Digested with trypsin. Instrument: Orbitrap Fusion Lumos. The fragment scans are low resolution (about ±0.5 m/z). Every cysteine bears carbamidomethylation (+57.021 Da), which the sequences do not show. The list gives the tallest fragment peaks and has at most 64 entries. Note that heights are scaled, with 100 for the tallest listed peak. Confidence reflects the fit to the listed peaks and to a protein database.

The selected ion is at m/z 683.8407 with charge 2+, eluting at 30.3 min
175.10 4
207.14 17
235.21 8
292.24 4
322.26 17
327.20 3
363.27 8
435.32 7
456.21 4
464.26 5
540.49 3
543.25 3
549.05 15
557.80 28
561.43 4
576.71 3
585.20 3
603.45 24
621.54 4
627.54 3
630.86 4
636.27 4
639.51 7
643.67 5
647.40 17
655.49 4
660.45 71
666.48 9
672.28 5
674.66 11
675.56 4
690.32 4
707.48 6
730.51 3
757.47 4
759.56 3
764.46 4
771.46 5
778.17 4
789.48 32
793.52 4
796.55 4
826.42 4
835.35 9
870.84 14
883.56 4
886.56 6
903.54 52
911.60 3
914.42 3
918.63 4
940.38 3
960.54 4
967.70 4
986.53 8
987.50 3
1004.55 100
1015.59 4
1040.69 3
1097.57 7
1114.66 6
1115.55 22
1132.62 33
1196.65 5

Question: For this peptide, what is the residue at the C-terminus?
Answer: Arginine, R.

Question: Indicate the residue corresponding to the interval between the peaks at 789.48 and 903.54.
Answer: Delta = 114.06; match: asparagine (N) (residue mass 114.04).

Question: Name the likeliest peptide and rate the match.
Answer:
* AYQTNEGPAIFR (99%)

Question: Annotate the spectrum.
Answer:
mz,ion
175.10,y1
322.26,y2
435.32,y3
603.45,y5
660.45,y6
789.48,y7
903.54,y8
1004.55,y9
1132.62,y10
235.21,b2
363.27,b3
464.26,b4
707.48,b6
764.46,b7
771.46,y7-H2O
886.56,y8-NH3
986.53,y9-H2O
1114.66,y10-H2O
1115.55,y10-NH3
557.80,y10-H2O 2+
561.43,b5-NH3
690.32,b6-NH3
914.42,b9-H2O
207.14,a2
674.66,precursor-H2O 2+

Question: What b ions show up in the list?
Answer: b2, b3, b4, b6 and b7.